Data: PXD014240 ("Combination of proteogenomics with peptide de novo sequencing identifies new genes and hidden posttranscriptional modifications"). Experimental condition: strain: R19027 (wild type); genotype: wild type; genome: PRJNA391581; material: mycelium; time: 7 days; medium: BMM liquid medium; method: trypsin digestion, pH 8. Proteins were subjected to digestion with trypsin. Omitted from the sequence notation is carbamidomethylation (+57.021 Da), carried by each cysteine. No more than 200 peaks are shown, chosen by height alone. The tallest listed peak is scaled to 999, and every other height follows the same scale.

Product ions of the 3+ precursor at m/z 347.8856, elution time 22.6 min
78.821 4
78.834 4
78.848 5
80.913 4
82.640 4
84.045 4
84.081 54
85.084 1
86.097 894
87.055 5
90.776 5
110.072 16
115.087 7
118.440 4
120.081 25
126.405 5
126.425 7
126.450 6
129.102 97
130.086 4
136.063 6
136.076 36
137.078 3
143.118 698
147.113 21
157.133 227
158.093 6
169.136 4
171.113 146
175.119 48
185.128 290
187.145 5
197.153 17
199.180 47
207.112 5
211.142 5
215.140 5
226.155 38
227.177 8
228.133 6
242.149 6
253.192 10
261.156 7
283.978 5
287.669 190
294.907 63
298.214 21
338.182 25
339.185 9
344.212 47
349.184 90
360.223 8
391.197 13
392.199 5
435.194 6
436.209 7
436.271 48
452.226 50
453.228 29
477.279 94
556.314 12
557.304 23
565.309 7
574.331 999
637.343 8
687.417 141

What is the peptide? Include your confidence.
GLAIIPKSSR
Estimated probability: 0.99

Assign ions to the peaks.
175.119 y(1); 477.279 y(4); 574.331 y(5); 287.669 y(5)²⁺; 687.417 y(6); 344.212 y(6)²⁺; 436.271 y(8)²⁺; 171.113 b(2); 242.149 b(3); 158.093 y(1)-NH3; 556.314 y(5)-H2O; 557.304 y(5)-NH3; 143.118 a(2); 157.133 internal-LA-CO; 185.128 internal-LA; 199.180 internal-II-CO; 211.142 internal-IP; 226.155 internal-PK; 227.177 internal-II; 298.214 internal-LAI; 84.081 imm K-NH3; 86.097 imm L/I; 85.084 imm K-NH3 iso1

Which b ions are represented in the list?
b2 and b3.

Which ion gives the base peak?
The peak at m/z 574.331 is assigned to y(5), which represents the last 5 residues (PKSSR), charge 1+.